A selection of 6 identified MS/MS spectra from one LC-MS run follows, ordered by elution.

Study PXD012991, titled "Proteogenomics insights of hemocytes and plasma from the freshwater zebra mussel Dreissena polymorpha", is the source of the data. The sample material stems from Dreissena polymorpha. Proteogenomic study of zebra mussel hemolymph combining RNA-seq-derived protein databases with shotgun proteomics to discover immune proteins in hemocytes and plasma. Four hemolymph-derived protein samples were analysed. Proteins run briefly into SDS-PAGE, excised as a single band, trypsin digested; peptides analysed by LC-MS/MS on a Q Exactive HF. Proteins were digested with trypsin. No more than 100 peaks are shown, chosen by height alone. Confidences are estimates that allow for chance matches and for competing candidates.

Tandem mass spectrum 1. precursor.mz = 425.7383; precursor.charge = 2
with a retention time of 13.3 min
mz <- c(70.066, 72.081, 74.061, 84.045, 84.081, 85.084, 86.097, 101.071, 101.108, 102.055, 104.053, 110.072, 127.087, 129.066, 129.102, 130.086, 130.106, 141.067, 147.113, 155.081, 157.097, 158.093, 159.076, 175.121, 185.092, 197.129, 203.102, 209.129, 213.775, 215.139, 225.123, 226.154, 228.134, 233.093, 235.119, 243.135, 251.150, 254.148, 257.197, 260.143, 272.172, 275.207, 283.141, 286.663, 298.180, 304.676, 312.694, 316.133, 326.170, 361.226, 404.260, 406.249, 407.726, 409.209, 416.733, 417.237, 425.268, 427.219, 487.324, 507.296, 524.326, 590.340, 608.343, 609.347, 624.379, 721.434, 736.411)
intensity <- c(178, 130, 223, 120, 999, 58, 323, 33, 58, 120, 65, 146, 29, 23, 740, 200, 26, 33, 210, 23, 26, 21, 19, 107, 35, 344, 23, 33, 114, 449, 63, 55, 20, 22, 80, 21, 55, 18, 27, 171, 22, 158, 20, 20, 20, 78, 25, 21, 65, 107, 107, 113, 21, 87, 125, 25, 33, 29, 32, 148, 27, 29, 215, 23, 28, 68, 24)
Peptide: ELTTMKK (confidence 0.99)
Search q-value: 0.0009 | Protein's organism: Dreissena polymorpha | Stretches of unproven order: none
Fragment annotation: immonium K-NH3 84.081, y1-H2O 129.102, a2 215.139, immonium L/I 86.097, immonium T 74.061, y5 608.343, y1 147.113, y1-NH3 130.086, y2 275.207, y4 507.296, prec-H2O^2 416.733, immonium E-H2O 84.045, a1 102.055, y3 406.249, y5^2 304.676, y6 721.434, immonium M 104.053, b3-H2O 326.170, b2-H2O 225.123, immonium K 101.108, immonium K-NH3+i 85.084, y5-H2O 590.340, y2-H2O 257.197, y1-H2O+i 130.106, prec-H2O^2+i 417.237, y5+i 609.347, b2 243.135, y4^2 254.148

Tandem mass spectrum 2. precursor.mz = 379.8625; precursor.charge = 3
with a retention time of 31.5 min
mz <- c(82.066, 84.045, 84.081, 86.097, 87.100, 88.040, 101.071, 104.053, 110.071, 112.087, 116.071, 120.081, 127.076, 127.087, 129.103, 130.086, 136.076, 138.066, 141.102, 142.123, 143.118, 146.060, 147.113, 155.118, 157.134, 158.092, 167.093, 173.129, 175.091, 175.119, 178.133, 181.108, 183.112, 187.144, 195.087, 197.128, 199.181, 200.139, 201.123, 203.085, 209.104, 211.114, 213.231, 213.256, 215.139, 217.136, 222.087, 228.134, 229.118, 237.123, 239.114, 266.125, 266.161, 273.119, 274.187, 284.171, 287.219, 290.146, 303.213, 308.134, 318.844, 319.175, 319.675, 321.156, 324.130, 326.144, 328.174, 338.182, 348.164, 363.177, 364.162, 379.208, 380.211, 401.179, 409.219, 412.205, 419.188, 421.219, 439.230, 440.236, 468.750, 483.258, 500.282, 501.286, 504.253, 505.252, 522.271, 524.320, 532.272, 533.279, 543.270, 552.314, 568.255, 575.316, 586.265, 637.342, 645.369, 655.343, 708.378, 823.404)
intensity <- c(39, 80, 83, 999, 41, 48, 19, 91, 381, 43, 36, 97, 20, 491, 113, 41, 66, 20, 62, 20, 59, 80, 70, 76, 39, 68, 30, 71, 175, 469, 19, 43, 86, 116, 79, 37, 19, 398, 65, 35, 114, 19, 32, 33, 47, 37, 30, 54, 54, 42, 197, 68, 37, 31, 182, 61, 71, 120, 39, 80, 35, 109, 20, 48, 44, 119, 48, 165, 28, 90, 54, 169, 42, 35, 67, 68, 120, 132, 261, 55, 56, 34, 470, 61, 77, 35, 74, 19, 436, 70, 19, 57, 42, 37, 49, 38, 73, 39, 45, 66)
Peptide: THSLLM[+15.9949]TYR (confidence 0.99)
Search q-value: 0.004 | Protein's organism: Dreissena polymorpha | Stretches of unproven order: T1-H2, M6-T7
Fragment annotation: immonium L/I 86.097, y1 175.119, immonium H 110.071, b4 439.230, b2 239.114, y2 338.182, b4-H2O 421.219, b3 326.144, immonium M 104.053, b3-H2O 308.134, y1-NH3 158.092, immonium Y 136.076, b5 552.314, b4+i 440.236, y4 586.265, y2-NH3 321.156, immonium R-NH3 112.087, y4-H2O 568.255, immonium L/I+i 87.100, a5 524.320, b4-H2O^2 211.114

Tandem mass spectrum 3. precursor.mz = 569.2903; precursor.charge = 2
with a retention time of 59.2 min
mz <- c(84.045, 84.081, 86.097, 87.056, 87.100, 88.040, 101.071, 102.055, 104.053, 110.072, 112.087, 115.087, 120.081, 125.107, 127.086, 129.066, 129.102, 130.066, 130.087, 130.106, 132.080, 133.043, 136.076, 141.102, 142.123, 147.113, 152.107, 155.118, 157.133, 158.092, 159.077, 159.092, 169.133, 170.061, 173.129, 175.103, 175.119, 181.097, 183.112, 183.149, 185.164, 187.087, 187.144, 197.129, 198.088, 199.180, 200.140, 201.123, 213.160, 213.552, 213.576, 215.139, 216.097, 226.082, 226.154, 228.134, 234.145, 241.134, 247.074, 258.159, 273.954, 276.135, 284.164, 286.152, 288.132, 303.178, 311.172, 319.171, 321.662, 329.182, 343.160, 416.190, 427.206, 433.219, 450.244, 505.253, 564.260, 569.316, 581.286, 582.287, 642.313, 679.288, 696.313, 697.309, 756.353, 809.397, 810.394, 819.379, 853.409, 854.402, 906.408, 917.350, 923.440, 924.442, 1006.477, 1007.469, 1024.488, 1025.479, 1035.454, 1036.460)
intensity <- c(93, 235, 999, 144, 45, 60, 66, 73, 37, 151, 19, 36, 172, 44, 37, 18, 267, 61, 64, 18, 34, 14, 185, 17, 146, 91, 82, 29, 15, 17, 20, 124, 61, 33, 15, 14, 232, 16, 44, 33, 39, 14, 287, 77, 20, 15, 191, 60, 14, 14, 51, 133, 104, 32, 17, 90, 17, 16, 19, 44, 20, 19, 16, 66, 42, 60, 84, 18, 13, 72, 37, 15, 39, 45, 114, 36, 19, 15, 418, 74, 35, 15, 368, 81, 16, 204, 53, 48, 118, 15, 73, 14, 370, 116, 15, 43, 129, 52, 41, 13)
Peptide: LTNLDMFQR (confidence 0.99)
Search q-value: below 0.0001 | Protein's organism: Dreissena polymorpha | Stretches of unproven order: none
Fragment annotation: immonium L/I 86.097, y4 581.286, y7 923.440, y5 696.313, a2 187.144, y1 175.119, y6 809.397, int(NL-CO) 200.140, immonium F 120.081, immonium N 87.056, b2 215.139, y8 1024.488, y7+i 924.442, y3 450.244, int(TN) 216.097, immonium Q-NH3 84.045, int(NL) 228.134, b3-H2O 311.172, b2-H2O 197.129, y4+i 582.287, y7-NH3 906.408, b3 329.182, y2-NH3 286.152, immonium Q 101.071, y2 303.178, immonium D 88.040, y6+i 810.394, y3-NH3 433.219, immonium L/I+i 87.100, y8-NH3 1007.469, immonium M 104.053, int(NLD) 343.160, int(TN-H2O) 198.088, immonium R-NH3 112.087, y4-NH3 564.260, int(DM) 247.074, int(FQ) 276.135, y1-NH3 158.092, y5-NH3 679.288, y8-H2O 1006.477

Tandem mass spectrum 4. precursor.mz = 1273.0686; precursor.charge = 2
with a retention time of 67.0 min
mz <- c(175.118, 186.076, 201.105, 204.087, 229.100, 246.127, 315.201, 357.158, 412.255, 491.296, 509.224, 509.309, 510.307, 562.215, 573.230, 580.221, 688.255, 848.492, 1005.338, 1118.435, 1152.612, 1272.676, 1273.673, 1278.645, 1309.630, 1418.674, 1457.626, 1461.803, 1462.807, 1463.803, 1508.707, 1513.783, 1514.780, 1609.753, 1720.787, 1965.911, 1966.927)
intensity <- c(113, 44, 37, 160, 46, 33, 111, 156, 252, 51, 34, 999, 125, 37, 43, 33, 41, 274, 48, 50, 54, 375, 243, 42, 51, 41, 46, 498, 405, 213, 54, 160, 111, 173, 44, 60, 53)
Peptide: FSDTEPMQTDDSDDLPIEPPPAK (confidence 0.90)
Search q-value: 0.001 | Protein's organism: Dreissena polymorpha | Stretches of unproven order: F1-E5, P6-Q8, S12-L15, P16-E18, P21-K23
Fragment annotation: y5 509.309, y8 848.492, y4 412.255, y15 1609.753, int(PMQ) 357.158, y3 315.201, y18 1965.911, y14 1508.707, y18+i 1966.927, int(PM) 229.100, y16-NH3 1720.787, int(PMQTD) 573.230, y12 1278.645, int(PMQTDD) 688.255, b5-H2O 562.215, int(PM-CO) 201.105, b5 580.221

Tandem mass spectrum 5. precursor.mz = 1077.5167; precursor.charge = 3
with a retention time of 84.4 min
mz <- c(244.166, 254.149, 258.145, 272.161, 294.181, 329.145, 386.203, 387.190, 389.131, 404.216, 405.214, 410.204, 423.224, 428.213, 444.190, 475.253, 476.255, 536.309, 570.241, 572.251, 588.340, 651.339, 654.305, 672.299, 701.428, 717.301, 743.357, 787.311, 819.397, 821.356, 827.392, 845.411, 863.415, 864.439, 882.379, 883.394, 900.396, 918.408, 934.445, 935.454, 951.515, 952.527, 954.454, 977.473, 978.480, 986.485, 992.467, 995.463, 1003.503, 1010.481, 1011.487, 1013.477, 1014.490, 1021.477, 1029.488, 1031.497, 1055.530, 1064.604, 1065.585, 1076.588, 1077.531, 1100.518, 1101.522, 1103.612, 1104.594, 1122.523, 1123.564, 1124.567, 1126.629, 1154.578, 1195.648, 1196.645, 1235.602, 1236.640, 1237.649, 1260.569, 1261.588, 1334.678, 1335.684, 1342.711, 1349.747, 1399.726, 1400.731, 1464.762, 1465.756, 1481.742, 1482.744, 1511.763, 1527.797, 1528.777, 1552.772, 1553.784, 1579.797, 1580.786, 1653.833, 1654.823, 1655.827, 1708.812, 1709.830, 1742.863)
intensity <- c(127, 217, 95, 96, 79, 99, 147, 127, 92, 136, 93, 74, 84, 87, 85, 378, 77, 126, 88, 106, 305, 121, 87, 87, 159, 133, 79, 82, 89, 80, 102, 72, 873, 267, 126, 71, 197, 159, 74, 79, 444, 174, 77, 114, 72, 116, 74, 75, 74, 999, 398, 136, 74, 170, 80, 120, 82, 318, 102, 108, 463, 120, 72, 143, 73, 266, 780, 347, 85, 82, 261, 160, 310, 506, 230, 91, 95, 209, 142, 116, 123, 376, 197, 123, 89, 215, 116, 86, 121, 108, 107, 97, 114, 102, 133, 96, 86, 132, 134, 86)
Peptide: ASLIDNETQGAC[+57.0215]PMSQQGFMLSYILAQEK (confidence 0.90)
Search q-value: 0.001 | Protein's organism: Dreissena polymorpha | Stretches of unproven order: A1-L3, I4-E7, T8-G10, P13-M14, S15-Q16, S22-Y23, Q27-K29
Fragment annotation: y15-NH3^2 863.415, y8 951.515, y4 475.253, y12 1399.726, y9 1064.604, y22-H2O^2 1235.602, y5 588.340, y10 1195.648, b3-H2O 254.149, y12+i 1400.731, y10+i 1196.645, y6 701.428, y3-H2O 386.203, y3 404.216, y3-NH3 387.190, a3 244.166, y13 1527.797, b11 1100.518, y11 1342.711, y17-NH3^2 977.473, int(PMSQQ) 572.251, b8-NH3 827.392, int(AQE) 329.145, b3 272.161, y2-H2O 258.145, int(C[+57.0215]PM) 389.131, b12 1260.569, y15 1742.863, int(PMSQ) 444.190, b10 1029.488, b7 743.357, y4+i 476.255, b9-H2O 954.454, b11+i 1101.522

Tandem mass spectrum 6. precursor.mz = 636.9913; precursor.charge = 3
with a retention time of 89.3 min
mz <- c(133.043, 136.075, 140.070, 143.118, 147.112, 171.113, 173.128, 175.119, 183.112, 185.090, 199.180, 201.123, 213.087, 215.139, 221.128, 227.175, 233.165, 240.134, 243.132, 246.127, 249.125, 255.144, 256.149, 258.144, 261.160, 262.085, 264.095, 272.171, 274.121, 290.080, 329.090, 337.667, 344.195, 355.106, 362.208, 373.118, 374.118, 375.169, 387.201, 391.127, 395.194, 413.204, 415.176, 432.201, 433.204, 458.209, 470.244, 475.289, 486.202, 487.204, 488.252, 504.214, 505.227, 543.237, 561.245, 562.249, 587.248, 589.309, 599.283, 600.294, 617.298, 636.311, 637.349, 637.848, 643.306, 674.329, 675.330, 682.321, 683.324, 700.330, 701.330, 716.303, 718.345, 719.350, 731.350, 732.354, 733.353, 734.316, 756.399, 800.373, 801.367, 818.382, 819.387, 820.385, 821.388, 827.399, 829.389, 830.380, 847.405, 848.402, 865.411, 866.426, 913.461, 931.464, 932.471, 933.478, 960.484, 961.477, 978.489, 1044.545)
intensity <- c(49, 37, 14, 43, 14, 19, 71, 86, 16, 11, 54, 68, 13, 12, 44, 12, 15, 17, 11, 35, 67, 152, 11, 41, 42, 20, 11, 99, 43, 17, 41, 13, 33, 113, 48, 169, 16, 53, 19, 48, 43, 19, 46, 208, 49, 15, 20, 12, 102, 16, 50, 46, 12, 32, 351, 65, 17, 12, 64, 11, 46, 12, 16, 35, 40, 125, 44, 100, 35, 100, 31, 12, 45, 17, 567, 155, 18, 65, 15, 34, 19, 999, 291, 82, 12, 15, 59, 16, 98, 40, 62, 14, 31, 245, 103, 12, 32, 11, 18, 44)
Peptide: ETC[+57.0215]LITFLISGIEC[+57.0215]PR (confidence 0.99)
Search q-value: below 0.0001 | Protein's organism: Dreissena polymorpha | Stretches of unproven order: E1-C3
Fragment annotation: y7 818.382, y6 731.350, y4 561.245, y7+i 819.387, y8 931.464, y3 432.201, b3-H2O 373.118, y6+i 732.354, y2-NH3 255.144, y5 674.329, y8+i 932.471, b4-H2O 486.202, b6-H2O 700.330, y2 272.171, b7-H2O 847.405, y1 175.119, y7+2i 820.385, int(IS-CO) 173.128, int(IS) 201.123, int(TF) 249.125, y4+i 562.249, b5-H2O 599.283, b7 865.411, int(LI-CO) 199.180, int(TC[+57.0215]L) 375.169, int(TC[+57.0215]LI) 488.252, y3+i 433.204, immonium C(cam) 133.043, int(ITF) 362.208, b3 391.127, y3-NH3 415.176, b4 504.214, b5 617.298, b6 718.345, y9 1044.545, y5+i 675.330, int(TF-CO) 221.128, int(GI-CO) 143.118, int(C[+57.0215]L) 274.121, int(FL) 261.160, int(ISG) 258.144, b7-H2O+i 848.402, int(C[+57.0215]L-CO) 246.127, y7-H2O 800.373, int(ITF-H2O) 344.195, b8-H2O 960.484, y4-H2O 543.237, b6-H2O+i 701.330, y8-H2O 913.461, int(TC[+57.0215]) 262.085, int(GI) 171.113, b8 978.489, y6+2i 733.353, b6+i 719.350, int(ISG-H2O) 240.134, int(EC[+57.0215]) 290.080, int(IS-H2O) 183.112, b3-H2O+i 374.118, b4-H2O+i 487.204, int(FL-CO) 233.165, b2-H2O 213.087, y5^2 337.667, y8+2i 933.478, int(LI) 227.175, y7+3i 821.388, int(LITF) 475.289, int(IT) 215.139, y2-NH3+i 256.149, int(IE) 243.132